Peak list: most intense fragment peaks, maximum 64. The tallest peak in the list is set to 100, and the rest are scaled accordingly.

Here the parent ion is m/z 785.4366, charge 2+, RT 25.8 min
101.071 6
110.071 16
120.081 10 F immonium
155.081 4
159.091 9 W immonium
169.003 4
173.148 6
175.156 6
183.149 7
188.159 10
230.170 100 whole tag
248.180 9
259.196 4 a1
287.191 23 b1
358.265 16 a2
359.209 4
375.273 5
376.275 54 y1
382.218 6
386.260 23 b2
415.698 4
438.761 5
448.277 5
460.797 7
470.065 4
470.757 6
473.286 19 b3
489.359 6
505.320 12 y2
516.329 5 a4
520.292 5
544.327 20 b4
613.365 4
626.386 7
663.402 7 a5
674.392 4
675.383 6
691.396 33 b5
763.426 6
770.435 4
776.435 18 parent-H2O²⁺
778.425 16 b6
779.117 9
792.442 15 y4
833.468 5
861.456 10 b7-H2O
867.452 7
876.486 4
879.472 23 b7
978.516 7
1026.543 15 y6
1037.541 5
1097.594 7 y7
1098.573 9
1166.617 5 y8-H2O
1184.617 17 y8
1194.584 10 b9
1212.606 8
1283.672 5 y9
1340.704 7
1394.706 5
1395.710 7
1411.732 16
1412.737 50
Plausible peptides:
  (+229.16)-GVSAFSTWEK(+229.16) - secure
Molecular formula: C67[13C]8H114N14[15N]2O20
Monoisotopic mass: 1568.8604 Da
Precursor error: -1.1 ppm
Share of listed intensity explained: 61%
Cleavages seen: 9 of 9
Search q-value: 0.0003
Order not shown by the fragments: none

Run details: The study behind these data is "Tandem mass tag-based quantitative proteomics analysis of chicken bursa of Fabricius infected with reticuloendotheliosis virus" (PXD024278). Sampled organism(s): Gallus gallus. Experimental condition: strain: specific-pathogen-free chicken; material: bursa of Fabricius; fraction: 8. Proteolysis: trypsin. Instrument: Q Exactive Plus; fragmentation: HCD.